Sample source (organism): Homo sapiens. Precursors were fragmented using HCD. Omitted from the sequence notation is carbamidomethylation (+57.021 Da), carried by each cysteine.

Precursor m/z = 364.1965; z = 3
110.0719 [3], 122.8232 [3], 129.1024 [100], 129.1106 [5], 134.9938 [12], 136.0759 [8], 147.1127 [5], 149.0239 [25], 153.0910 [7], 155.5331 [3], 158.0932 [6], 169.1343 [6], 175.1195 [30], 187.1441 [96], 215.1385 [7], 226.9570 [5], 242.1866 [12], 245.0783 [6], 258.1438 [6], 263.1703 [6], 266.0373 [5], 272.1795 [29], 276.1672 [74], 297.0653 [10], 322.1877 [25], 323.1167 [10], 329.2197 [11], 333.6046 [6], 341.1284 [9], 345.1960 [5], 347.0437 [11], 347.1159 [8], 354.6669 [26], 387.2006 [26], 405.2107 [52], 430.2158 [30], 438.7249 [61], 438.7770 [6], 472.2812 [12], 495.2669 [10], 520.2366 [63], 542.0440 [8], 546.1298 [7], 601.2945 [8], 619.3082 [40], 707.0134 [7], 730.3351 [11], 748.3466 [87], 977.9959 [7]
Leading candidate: TLKEVDETR - high, 99%
Modified residues: none
Chemical formula: C45H79N13O18
Monoisotopic mass: 1089.5666 Da
Error: +1.0 ppm
Matched intensity: 63%
Source protein: Prefoldin subunit 2 (PFDN2, Q9UHV9)
Protein positions: 60-68
Order not fixed by the main ion series: none
Peak assignments:
110.0719 [3] unassigned, 122.8232 [3] unassigned, 129.1024 [100] unassigned, 129.1106 [5] unassigned, 134.9938 [12] unassigned, 136.0759 [8] unassigned, 147.1127 [5] unassigned, 149.0239 [25] unassigned, 153.0910 [7] unassigned, 155.5331 [3] unassigned, 158.0932 [6] y1-NH3, 169.1343 [6] unassigned, 175.1195 [30] y1, 187.1441 [96] a2, 215.1385 [7] b2, 226.9570 [5] unassigned, 242.1866 [12] int(LK), 245.0783 [6] int(DE), 258.1438 [6] int(KE), 263.1703 [6] unassigned, 266.0373 [5] unassigned, 272.1795 [29] unassigned, 276.1672 [74] y2, 297.0653 [10] unassigned, 322.1877 [25] unassigned, 323.1167 [10] unassigned, 329.2197 [11] unassigned, 333.6046 [6] unassigned, 341.1284 [9] unassigned, 345.1960 [5] unassigned, 347.0437 [11] unassigned, 347.1159 [8] unassigned, 354.6669 [26] unassigned, 387.2006 [26] y3-H2O, 405.2107 [52] y3, 430.2158 [30] y7-NH3++, 438.7249 [61] y7++, 438.7770 [6] unassigned, 472.2812 [12] b4, 495.2669 [10] y8++, 520.2366 [63] y4, 542.0440 [8] unassigned, 546.1298 [7] unassigned, 601.2945 [8] y5-H2O, 619.3082 [40] y5, 707.0134 [7] unassigned, 730.3351 [11] y6-H2O, 748.3466 [87] y6, 977.9959 [7] unassigned